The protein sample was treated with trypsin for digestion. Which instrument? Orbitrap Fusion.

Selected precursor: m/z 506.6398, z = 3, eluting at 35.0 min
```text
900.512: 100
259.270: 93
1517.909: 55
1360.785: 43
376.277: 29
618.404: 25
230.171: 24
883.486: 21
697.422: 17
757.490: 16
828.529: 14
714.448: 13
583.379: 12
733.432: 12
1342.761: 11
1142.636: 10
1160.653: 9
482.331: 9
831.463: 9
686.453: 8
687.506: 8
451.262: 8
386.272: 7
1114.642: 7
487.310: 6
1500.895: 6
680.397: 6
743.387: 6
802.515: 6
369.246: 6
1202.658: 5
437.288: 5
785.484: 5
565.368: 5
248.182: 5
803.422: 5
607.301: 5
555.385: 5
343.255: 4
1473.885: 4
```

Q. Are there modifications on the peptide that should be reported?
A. Yes. To be listed: a TMT 6/10/11-plex tag on the N-terminus and a TMT 6/10/11-plex tag on K9.

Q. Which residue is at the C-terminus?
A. Lysine (K).

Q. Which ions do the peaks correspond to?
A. 900.512 b6; 1517.909 p; 376.277 y1; 618.404 y3; 230.171 whole tag; 883.486 b6-NH3; 697.422 b4-NH3; 757.490 a5; 714.448 b4; 583.379 b3-NH3; 733.432 y4; 1142.636 b8; 482.331 b2-NH3; 686.453 a4; 386.272 b1; 1114.642 y8-H2O; 487.310 y2-H2O; 785.484 b5

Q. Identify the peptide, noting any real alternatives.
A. (tmt)-RLTNADLEK(tmt) - confident

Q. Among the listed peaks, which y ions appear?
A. y1, y3 and y4.

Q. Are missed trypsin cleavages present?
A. Yes, 1; the enzyme did not cut after R1.

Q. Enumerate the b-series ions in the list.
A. b1, b4, b5, b6 and b8.